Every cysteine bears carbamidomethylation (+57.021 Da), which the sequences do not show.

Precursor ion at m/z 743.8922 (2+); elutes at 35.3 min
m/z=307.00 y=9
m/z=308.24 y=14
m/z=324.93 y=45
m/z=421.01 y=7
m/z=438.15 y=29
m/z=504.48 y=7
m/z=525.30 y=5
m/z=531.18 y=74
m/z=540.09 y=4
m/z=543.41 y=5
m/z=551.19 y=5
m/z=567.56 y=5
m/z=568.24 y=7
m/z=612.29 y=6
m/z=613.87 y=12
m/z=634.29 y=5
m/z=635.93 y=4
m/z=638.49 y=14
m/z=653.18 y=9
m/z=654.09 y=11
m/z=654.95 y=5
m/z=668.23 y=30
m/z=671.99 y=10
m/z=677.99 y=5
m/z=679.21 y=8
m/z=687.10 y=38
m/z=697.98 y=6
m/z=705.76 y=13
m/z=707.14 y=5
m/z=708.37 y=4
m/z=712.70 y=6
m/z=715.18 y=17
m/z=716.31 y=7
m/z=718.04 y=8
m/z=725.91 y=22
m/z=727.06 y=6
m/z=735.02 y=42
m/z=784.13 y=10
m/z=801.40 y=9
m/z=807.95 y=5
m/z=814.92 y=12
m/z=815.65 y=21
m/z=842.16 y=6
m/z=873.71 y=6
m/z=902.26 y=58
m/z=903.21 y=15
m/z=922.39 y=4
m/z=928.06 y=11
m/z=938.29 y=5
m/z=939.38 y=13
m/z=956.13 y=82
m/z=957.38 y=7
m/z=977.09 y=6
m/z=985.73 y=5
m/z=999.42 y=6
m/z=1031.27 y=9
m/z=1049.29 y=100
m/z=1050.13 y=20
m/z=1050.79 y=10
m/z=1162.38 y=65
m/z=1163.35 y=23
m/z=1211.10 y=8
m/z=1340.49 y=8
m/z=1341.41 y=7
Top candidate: NPIIFSFHPSAEK
Est. probability: 99%
PTMs: none
Elemental formula: C70H103N17O19
Theoretical neutral mass: 1485.7616 Da
Intensity explained: 71%
Backbone bonds with an ion: 9 of 12
Source protein: Aldehyde-alcohol dehydrogenase (C8U37_1337, A0A2T5I843)
Species: Trichococcus patagoniensis
Observed mass: 1485.770 Da
Order not fixed by the main ion series: P9-E12
Identified fragments:
m/z=307.00 y=9 label=b3-H2O+
m/z=308.24 y=14 label=unassigned
m/z=324.93 y=45 label=b3+
m/z=421.01 y=7 label=b4-NH3+
m/z=438.15 y=29 label=b4+
m/z=504.48 y=7 label=unassigned
m/z=525.30 y=5 label=y9++
m/z=531.18 y=74 label=y5+
m/z=540.09 y=4 label=unassigned
m/z=543.41 y=5 label=unassigned
m/z=551.19 y=5 label=unassigned
m/z=567.56 y=5 label=unassigned
m/z=568.24 y=7 label=b5-NH3+
m/z=612.29 y=6 label=unassigned
m/z=613.87 y=12 label=unassigned
m/z=634.29 y=5 label=unassigned
m/z=635.93 y=4 label=unassigned
m/z=638.49 y=14 label=y11++
m/z=653.18 y=9 label=unassigned
m/z=654.09 y=11 label=b6-H2O+
m/z=654.95 y=5 label=b6-H2O+ isotope
m/z=668.23 y=30 label=y6+
m/z=671.99 y=10 label=b6+
m/z=677.99 y=5 label=unassigned
m/z=679.21 y=8 label=unassigned
m/z=687.10 y=38 label=y12++
m/z=697.98 y=6 label=unassigned
m/z=705.76 y=13 label=unassigned
m/z=707.14 y=5 label=unassigned
m/z=708.37 y=4 label=unassigned
m/z=712.70 y=6 label=unassigned
m/z=715.18 y=17 label=unassigned
m/z=716.31 y=7 label=unassigned
m/z=718.04 y=8 label=unassigned
m/z=725.91 y=22 label=unassigned
m/z=727.06 y=6 label=unassigned
m/z=735.02 y=42 label=precursor-H2O++
m/z=784.13 y=10 label=unassigned
m/z=801.40 y=9 label=b7-H2O+
m/z=807.95 y=5 label=unassigned
m/z=814.92 y=12 label=unassigned
m/z=815.65 y=21 label=unassigned
m/z=842.16 y=6 label=unassigned
m/z=873.71 y=6 label=unassigned
m/z=902.26 y=58 label=y8+
m/z=903.21 y=15 label=y8+ isotope
m/z=922.39 y=4 label=unassigned
m/z=928.06 y=11 label=unassigned
m/z=938.29 y=5 label=b8-H2O+
m/z=939.38 y=13 label=b8-NH3+
m/z=956.13 y=82 label=b8+
m/z=957.38 y=7 label=unassigned
m/z=977.09 y=6 label=unassigned
m/z=985.73 y=5 label=unassigned
m/z=999.42 y=6 label=unassigned
m/z=1031.27 y=9 label=y9-H2O+
m/z=1049.29 y=100 label=y9+
m/z=1050.13 y=20 label=y9+ isotope
m/z=1050.79 y=10 label=unassigned
m/z=1162.38 y=65 label=y10+
m/z=1163.35 y=23 label=y10+ isotope
m/z=1211.10 y=8 label=unassigned
m/z=1340.49 y=8 label=b12+
m/z=1341.41 y=7 label=b12+ isotope

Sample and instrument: Species: Trichococcus patagoniensis. Conditions of this sample: strain: DSM 18806T; material: cells; treatment: growth at 30 °C; extract: French press lysate, in-gel tryptic digest; fraction: gel slice d. Proteolysis: trypsin. Fragmentation: CID; instrument: LTQ Orbitrap. Fragments were measured at unit resolution, so match them within 0.5 m/z.